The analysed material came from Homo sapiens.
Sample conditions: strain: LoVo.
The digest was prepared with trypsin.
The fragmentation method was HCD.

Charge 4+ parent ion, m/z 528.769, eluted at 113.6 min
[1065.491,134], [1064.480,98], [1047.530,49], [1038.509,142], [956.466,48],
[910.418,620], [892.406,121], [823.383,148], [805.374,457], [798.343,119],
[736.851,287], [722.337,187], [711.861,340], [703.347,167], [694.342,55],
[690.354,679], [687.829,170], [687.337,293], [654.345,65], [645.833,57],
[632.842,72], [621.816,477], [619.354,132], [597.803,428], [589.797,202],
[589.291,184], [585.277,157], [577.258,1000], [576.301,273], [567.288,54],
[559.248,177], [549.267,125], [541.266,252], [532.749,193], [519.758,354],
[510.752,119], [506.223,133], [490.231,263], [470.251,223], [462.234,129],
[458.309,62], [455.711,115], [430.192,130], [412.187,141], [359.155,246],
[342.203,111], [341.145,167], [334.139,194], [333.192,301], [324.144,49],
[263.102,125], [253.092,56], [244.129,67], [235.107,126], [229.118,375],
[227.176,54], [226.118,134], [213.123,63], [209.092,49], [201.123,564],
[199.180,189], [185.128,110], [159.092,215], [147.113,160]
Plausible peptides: {"DKDFAIDIIK[Carbamyl]STHDHWK": "very high"}
Source protein: Inorganic pyrophosphatase (PPA1, Q15181)
Position in protein: 212-228
Species: Homo sapiens
Order not fixed by the main ion series: D1-K2
Peak labels: y1 = 147.113, immonium W = 159.092, int. AI = 185.128, int. II-CO = 199.180, int. ID-CO = 201.123, b2-H2O = 226.118, int. II = 227.176, int. ID = 229.118, int. DF-CO = 235.107, b2 = 244.129, int. HD = 253.092, int. DF = 263.102, int. HW = 324.144, y2 = 333.192, int. DFA = 334.139, b3-H2O = 341.145, int. IDI = 342.203, b3 = 359.155, y7^2+ = 455.711, int. KDFA = 462.234, y3 = 470.251, b4 = 506.223, y8-NH3^2+ = 532.749, y8^2+ = 541.266, a5 = 549.267, b5-H2O = 559.248, b5 = 577.258, y4 = 585.277, y9-NH3^2+ = 589.291, y9-NH3^2+ 13C = 589.797, y9^2+ = 597.803, y10-NH3^2+ = 645.833, y10^2+ = 654.345, b6 = 690.354, y11-NH3^2+ = 703.347, y11^2+ = 711.861, y5 = 722.337, b7 = 805.374, y6 = 823.383, y7-H2O = 892.406, y7 = 910.418, y8-NH3 = 1064.480